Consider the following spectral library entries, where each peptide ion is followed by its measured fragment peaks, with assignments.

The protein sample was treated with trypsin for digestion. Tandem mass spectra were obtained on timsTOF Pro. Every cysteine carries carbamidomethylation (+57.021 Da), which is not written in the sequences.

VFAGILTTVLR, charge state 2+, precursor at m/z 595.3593
MZ 375.197 INT 18 (b4)
MZ 436.207 INT 19
MZ 467.189 INT 20
MZ 468.687 INT 24
MZ 478.703 INT 25
MZ 488.317 INT 14 (y4)
MZ 489.283 INT 43
MZ 525.255 INT 12
MZ 525.292 INT 33
MZ 526.751 INT 18
MZ 564.279 INT 16
MZ 568.348 INT 18
MZ 577.289 INT 17
MZ 589.359 INT 77 (y5)
MZ 590.351 INT 23
MZ 604.351 INT 20
MZ 615.259 INT 16
MZ 674.420 INT 32
MZ 689.390 INT 27
MZ 698.307 INT 28
MZ 698.399 INT 28
MZ 702.441 INT 100 (y6)
MZ 704.394 INT 19
MZ 741.378 INT 12
MZ 750.108 INT 14
MZ 752.421 INT 39
MZ 754.373 INT 26
MZ 756.338 INT 21
MZ 812.418 INT 18
MZ 847.262 INT 18
MZ 851.432 INT 15
MZ 854.054 INT 18
MZ 870.321 INT 18
MZ 871.550 INT 14
MZ 872.554 INT 73 (y8)
MZ 880.895 INT 17
MZ 943.566 INT 27
MZ 943.591 INT 20 (y9)
MZ 1048.635 INT 23
MZ 1070.323 INT 10
Assignment confidence: near certain

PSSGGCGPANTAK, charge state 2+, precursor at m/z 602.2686
MZ 288.124 INT 16
MZ 372.153 INT 18
MZ 373.176 INT 16
MZ 389.598 INT 19
MZ 424.167 INT 16
MZ 426.068 INT 16
MZ 429.202 INT 22 (y9-H2O++)
MZ 433.236 INT 22 (y4)
MZ 439.669 INT 17
MZ 484.642 INT 26
MZ 518.201 INT 15 (a6)
MZ 528.180 INT 24 (b6-H2O)
MZ 544.735 INT 26 (y12-H2O++)
MZ 546.190 INT 35 (b6)
MZ 577.224 INT 22
MZ 588.260 INT 16
MZ 593.744 INT 20
MZ 593.786 INT 19
MZ 594.253 INT 16
MZ 632.133 INT 18
MZ 658.331 INT 31
MZ 658.351 INT 51 (y7)
MZ 737.271 INT 21
MZ 771.302 INT 42 (b9)
MZ 780.832 INT 16
MZ 785.271 INT 20
MZ 795.318 INT 15
MZ 818.375 INT 73 (y8)
MZ 841.412 INT 16
MZ 875.379 INT 31
MZ 885.334 INT 16
MZ 885.351 INT 18 (b10)
MZ 932.405 INT 15 (y10)
MZ 933.409 INT 33
MZ 969.387 INT 20
MZ 1019.448 INT 100 (y11)
MZ 1106.451 INT 30
MZ 1106.475 INT 64 (y12)
MZ 1107.478 INT 97
MZ 1108.459 INT 20
Assignment confidence: near certain